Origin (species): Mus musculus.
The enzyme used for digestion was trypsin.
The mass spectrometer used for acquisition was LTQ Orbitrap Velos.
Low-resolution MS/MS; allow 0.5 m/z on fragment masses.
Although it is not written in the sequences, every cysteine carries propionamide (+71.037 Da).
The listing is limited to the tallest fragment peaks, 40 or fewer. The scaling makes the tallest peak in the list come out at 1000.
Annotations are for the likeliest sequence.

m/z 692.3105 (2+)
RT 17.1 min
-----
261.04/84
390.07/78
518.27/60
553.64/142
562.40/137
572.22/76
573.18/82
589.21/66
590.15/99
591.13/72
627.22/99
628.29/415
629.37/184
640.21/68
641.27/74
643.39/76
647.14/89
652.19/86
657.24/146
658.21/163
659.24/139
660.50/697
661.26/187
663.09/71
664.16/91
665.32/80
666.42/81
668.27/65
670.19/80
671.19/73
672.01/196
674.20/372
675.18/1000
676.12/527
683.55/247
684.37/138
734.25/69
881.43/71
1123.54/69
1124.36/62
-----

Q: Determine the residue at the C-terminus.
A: That is lysine (K).

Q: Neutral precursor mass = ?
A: Take the m/z, subtract 1.00728, multiply what remains by 2, and you get 1382.606 Da.

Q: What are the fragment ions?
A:
- y4, 518.27
- y5, 647.14
- y6, 734.25
- y7, 881.43
- y10++, 627.22
- b2 or y2, 261.04
- y9++ or b9++, 562.40
- precursor-H2O++, 683.55

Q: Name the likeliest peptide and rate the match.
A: MEEIM[Oxidation]SEKENK
Match confidence: 0.99

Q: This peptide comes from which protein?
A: Probable ATP-dependent RNA helicase DDX5 (Ddx5, Q61656), residues 333 to 343.